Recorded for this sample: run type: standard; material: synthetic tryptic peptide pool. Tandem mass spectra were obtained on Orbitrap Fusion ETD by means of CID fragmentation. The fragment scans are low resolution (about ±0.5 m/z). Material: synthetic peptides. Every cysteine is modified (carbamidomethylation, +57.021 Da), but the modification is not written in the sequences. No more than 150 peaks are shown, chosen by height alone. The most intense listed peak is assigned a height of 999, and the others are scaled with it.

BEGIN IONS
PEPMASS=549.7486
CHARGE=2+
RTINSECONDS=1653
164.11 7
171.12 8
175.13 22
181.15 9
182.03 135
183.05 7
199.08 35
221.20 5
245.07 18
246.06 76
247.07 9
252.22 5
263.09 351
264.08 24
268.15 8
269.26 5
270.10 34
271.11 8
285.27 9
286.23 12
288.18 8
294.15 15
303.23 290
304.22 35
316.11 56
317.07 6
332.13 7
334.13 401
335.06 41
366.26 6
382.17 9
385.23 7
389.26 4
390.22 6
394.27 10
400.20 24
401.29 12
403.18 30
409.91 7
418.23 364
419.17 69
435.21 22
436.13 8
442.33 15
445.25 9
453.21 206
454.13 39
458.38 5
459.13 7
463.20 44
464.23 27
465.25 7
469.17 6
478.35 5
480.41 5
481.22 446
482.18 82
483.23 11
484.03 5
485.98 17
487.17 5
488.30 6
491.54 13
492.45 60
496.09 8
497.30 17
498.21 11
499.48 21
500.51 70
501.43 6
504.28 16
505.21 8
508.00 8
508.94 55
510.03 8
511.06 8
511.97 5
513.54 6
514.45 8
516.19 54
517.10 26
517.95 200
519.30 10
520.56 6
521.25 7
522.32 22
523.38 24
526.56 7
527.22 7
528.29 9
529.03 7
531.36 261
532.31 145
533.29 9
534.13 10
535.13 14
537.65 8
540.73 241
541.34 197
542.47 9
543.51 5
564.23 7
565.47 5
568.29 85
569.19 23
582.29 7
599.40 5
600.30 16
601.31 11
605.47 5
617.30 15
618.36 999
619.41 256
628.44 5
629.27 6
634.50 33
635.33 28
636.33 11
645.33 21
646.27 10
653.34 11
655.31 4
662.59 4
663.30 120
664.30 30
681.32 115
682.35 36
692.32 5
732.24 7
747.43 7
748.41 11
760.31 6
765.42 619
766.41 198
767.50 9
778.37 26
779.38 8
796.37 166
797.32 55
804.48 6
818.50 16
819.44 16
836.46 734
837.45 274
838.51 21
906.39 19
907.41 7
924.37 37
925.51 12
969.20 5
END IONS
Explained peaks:
mz,ion
175.13,y1
303.23,y2
418.23,y3
531.36,y4
618.36,y5
765.42,y6
836.46,y7
492.45,y8²⁺
263.09,b2
334.13,b3
481.22,b4
568.29,b5
681.32,b6
796.37,b7
924.37,b8
400.20,y3-H2O
316.11,b3-H2O
463.20,b4-H2O
663.30,b6-H2O
778.37,b7-H2O
453.21,a4
540.73,precursor-H2O²⁺
419.17,y3 13C
482.18,b4 13C
569.19,b5 13C
619.41,y5 13C
664.30,b6-H2O 13C
682.35,b6 13C
766.41,y6 13C
779.38,b7-H2O 13C
797.32,b7 13C
837.45,y7 13C
925.51,b8 13C
First choice: DM(+15.99)AFSIDQR
Match probability: 0.99
Elemental formula: C45H71N13O17S
Theoretical neutral mass: 1097.4812 Da
Precursor mass error: +1.4 ppm
Share of listed intensity explained: 75%
Measured neutral mass: 1097.483 Da
Order taken from the database: none